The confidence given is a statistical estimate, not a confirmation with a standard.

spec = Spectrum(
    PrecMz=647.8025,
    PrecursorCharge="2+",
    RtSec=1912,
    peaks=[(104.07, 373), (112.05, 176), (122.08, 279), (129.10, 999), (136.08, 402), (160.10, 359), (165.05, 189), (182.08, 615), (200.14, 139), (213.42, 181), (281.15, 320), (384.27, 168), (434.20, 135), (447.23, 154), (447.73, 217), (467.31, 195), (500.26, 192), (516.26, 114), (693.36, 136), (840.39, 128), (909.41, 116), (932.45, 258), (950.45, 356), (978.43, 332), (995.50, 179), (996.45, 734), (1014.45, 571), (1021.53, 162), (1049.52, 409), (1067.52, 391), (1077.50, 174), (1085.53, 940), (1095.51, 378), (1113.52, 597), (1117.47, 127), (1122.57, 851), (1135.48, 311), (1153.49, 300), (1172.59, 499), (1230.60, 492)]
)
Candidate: KAKYSDM(ox)SSVY
Estimated probability: 99%
Not ruled out: nothing close
Mass error: -0.5 ppm
Explained intensity: 43%
Bonds covered: 5 of 10
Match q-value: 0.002
From protein: BMP-2-inducible protein kinase (BMP2K, Q9NSY1)
Protein positions: 810-820
Precursor neutral mass: 1293.590 Da
Order not shown by the fragments: K1-A2, K3-D6
What each peak is:
- y1, 182.08
- y2, 281.15
- b2, 200.14
- b6, 693.36
- b7, 840.39
- b9, 1014.45
- b10, 1113.52
- b8-H2O, 909.41
- b9-CH4SO, 950.45
- b9-H2O, 996.45
- b10-CH4SO, 1049.52
- b10-H2O, 1095.51
- a10, 1085.53
- Y immonium, 136.08

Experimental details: The study's record names Homo sapiens and Human immunodeficiency virus 1. Conditions of this sample: strain: CD4.221-C*12:02; material: B lymphoblastoid cells; treatment: HIV-1 NL4-3 infection; genotype: virus wild type; time: 3 days post infection; extract: HLA class I peptides (W6/32 immunoprecipitation); fraction: even fraction pool. No enzymatic digestion preceded the measurement of these peptides. Source instrument: Q Exactive HF.